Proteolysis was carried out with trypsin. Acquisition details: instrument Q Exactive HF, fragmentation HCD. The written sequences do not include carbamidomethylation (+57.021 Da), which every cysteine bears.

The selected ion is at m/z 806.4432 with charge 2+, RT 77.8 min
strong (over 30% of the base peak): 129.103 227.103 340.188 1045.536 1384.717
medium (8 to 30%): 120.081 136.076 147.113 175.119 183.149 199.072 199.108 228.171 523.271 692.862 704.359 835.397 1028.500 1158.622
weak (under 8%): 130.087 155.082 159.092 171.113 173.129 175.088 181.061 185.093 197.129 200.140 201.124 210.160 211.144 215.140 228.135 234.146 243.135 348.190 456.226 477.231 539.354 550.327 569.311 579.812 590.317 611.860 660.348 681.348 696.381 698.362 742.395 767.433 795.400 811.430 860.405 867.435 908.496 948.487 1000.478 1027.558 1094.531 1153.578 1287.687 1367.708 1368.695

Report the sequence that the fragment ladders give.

A precursor at m/z 806.4432 with charge 2+ means a neutral mass of 1610.872 Da.

Reading from the C-terminal end, the y series starts at water plus a proton (19.018):
y1 147.113: +128.095 = K
y2 234.146: +87.033 = S
y3 348.190: +114.044 = N
y4 477.231: +129.041 = E
y5 590.317: +113.086 = L/I
y6 704.359: +114.042 = N
y7 835.397: +131.038 = M
y8 948.487: +113.090 = L/I
y9 1045.536: +97.049 = P
y10 1158.622: +113.086 = L/I
y12 1384.717: +226.095 = a gap consistent with E + P
MH+ - last y ion: 227.16 = a gap consistent with K + V

These singly charged ions give only part of the sequence: {227.16}{226.095}LPLMNLENSK. Any L could be I.

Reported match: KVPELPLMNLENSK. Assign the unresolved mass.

227.16 = KV (calculated 227.163)
226.095 = PE (calculated 226.095)
Calculated mass 1610.870 Da; observed 1610.872 Da.

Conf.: confident, 99%
Ion assignments: y(1) = 147.113; y(2) = 234.146; y(3) = 348.190; y(4) = 477.231; y(5) = 590.317; y(6) = 704.359; y(7) = 835.397; y(8) = 948.487; y(9) = 1045.536; y(9) 2+ = 523.271; y(10) = 1158.622; y(10) 2+ = 579.812; y(12) = 1384.717; y(12) 2+ = 692.862; y(13) 2+ = 742.395; b(2) = 228.171; y(1)-H2O = 129.103; y(1)-NH3 = 130.087; y(9)-NH3 = 1028.500; b(2)-H2O = 210.160; b(2)-NH3 = 211.144; b(5)-NH3 = 550.327; int. VP = 197.129; int. PE-CO = 199.108; int. NL-CO = 200.140; int. EL-CO = 215.140; int. PE = 227.103; int. NL = 228.135; int. EL = 243.135; int. PEL = 340.188; int. PLMN = 456.226; int. PLMNL = 569.311